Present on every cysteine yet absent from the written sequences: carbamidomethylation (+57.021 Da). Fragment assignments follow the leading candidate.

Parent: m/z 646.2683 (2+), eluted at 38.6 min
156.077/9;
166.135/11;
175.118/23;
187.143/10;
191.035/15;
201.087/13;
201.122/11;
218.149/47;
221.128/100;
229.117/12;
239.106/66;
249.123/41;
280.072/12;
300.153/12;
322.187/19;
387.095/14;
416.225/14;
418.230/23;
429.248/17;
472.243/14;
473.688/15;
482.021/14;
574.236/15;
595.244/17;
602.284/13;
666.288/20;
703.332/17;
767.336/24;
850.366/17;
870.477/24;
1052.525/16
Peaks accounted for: 175.118 y1+; 595.244 y5+; 666.288 y6+; 767.336 y7+; 249.123 b2+; 416.225 y4-CH4SO+; 703.332 y7-CH4SO+; 221.128 a2+
Candidate sequences:
1. TFEM[+15.9949]TADGTM[+15.9949]R: very high
PTMs: oxidation on M4 and oxidation on M10
Formula: C51H82N14O21S2
Theoretical neutral mass: 1290.5220 Da
Mass error: +0.0 ppm
Share of listed intensity explained: 38%
Cleavages seen: 5 of 10
Organism: Pseudomonas aeruginosa

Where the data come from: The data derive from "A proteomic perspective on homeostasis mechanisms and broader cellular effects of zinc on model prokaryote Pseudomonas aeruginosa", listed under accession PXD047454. Biological source: Pseudomonas aeruginosa PAO1. Peptides were generated by digestion with trypsin. Source instrument: Q Exactive.